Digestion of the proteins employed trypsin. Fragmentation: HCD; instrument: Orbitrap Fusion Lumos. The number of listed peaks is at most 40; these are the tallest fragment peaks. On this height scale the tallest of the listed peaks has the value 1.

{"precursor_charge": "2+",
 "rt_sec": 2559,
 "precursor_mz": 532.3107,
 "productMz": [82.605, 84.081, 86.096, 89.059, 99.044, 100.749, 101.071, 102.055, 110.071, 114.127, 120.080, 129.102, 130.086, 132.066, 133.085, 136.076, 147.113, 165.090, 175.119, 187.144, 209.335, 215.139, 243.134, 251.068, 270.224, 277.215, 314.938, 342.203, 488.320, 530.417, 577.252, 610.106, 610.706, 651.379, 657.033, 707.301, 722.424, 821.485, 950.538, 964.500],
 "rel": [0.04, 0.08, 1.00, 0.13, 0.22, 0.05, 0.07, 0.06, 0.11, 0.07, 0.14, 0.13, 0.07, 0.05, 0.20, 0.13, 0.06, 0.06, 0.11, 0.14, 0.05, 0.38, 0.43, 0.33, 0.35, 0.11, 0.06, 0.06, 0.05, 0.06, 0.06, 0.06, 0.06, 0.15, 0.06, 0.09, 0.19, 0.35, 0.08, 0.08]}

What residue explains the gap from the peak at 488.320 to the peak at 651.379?
The gap is 163.059, which matches tyrosine (Y), residue mass 163.063.

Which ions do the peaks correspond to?
m/z 86.10: L/I immonium
m/z 102.06: E immonium
m/z 136.08: Y immonium
m/z 175.12: y1
m/z 215.14: a2
m/z 243.13: b2
m/z 342.20: b3
m/z 488.32: y4
m/z 651.38: y5
m/z 722.42: y6
m/z 821.49: y7
m/z 950.54: y8

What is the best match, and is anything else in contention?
{"IEVAYSLLR": "confident, 99%"}

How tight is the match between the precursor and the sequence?
Calculated m/z: 532.3109; error: -0.5 ppm.

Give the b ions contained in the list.
b2 and b3.

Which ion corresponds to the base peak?
The ion at m/z 86.096 is L/I immonium, corresponding to the immonium ion of leucine or isoleucine.